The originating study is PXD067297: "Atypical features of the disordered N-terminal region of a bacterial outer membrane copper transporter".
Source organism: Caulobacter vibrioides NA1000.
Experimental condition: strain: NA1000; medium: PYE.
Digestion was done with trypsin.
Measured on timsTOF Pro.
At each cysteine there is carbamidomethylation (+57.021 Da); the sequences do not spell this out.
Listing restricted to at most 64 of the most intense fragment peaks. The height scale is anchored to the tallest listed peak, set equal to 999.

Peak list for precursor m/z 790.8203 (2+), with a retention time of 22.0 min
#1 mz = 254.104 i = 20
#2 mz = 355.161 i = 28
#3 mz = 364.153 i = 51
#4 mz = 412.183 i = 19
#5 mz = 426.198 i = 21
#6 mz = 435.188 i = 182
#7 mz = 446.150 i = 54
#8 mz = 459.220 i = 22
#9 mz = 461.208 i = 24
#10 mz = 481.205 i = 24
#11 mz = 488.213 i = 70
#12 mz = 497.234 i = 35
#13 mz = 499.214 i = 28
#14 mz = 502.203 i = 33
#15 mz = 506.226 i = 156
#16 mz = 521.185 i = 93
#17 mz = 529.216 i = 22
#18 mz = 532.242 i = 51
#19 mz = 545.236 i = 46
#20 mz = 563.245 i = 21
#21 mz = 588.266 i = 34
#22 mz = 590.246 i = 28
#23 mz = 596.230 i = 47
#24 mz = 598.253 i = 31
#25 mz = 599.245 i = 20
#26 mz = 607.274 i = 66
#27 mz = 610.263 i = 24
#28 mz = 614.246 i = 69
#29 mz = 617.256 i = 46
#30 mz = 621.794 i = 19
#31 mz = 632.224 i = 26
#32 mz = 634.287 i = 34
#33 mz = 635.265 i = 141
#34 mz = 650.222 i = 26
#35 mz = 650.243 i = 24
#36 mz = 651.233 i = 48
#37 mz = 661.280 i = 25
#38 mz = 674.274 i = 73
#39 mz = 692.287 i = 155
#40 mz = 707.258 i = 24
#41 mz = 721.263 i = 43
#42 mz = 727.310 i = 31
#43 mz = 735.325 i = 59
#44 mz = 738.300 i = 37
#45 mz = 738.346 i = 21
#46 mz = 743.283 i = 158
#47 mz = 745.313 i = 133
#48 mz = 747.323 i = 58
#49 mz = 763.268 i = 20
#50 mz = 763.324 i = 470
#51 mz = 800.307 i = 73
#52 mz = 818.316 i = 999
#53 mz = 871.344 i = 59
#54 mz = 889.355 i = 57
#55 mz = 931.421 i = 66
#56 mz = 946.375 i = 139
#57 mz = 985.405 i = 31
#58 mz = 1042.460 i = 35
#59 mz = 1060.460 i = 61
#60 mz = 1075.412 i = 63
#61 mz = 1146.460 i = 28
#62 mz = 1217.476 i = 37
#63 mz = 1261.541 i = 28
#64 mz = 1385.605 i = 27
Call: SFEAAEGAPAEGGSDEG (0.99)
Modified residues: none; Molecular formula: C64H93N17O30; Theoretical neutral mass: 1579.6274 Da; Mass error: -0.9 ppm; Backbone bonds with an ion: 10 of 16; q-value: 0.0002; Precursor neutral mass: 1579.626 Da; Residues the ladder does not order: S1-E3, G12-S14, D15-G17
What each peak is: 355.161 (internal EGAP); 364.153 (b(3)); 412.183 (internal PAEGG); 435.188 (b(4)); 446.150 (y(5)-H2O); 488.213 (b(5)-H2O); 499.214 (internal PAEGGS); 506.226 (b(5)); 521.185 (y(6)); 607.274 (a(6)); 617.256 (b(6)-H2O); 632.224 (y(7)-H2O); 635.265 (b(6)); 650.222 (y(7)); 674.274 (b(7)-H2O); 692.287 (b(7)); 721.263 (y(8)); 745.313 (b(8)-H2O); 763.324 (b(8)); 800.307 (y(9)-H2O); 818.316 (y(9)); 871.344 (y(10)-H2O); 889.355 (y(10)); 931.421 (b(10)); 946.375 (y(11)); 1042.460 (b(11)-H2O); 1060.460 (b(11)); 1075.412 (y(12)); 1146.460 (y(13)); 1217.476 (y(14)); 1261.541 (b(14))